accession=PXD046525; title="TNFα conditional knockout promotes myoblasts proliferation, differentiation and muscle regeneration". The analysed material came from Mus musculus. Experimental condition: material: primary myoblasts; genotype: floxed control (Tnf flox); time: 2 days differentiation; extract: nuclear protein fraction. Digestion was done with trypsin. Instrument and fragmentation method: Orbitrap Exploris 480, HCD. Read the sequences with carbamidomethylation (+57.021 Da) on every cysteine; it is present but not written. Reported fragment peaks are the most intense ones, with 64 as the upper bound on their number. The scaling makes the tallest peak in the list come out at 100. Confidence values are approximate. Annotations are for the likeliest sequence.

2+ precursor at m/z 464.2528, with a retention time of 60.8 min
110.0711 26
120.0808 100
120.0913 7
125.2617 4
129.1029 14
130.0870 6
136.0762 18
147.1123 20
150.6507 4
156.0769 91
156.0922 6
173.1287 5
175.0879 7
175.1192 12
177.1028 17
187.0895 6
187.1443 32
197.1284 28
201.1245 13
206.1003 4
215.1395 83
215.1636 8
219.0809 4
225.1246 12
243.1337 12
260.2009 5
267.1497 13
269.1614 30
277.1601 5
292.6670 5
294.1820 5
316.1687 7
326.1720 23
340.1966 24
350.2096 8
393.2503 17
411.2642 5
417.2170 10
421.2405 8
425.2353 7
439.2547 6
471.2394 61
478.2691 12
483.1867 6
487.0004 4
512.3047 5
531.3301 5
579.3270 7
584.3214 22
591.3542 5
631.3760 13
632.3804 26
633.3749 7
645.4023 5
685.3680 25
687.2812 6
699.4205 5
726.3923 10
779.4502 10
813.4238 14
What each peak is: 110.0711 (immonium H); 156.0769 (y1); 215.1395 (a2); 225.1246 (b2-H2O); 243.1337 (b2); 269.1614 (y2); 292.6670 (y5^2); 316.1687 (int. LMA); 326.1720 (b3-H2O); 340.1966 (y3); 417.2170 (int. TLMA); 439.2547 (b4-H2O); 471.2394 (y4); 584.3214 (y5); 685.3680 (y6)
Top hit: ELTLMALH [0.99]
Elemental formula: C41H70N10O12S | Calculated mass: 926.4895 Da | Intensity explained: 45% | Bonds covered: 6 of 7 | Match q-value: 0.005 | Observed mass: 926.491 Da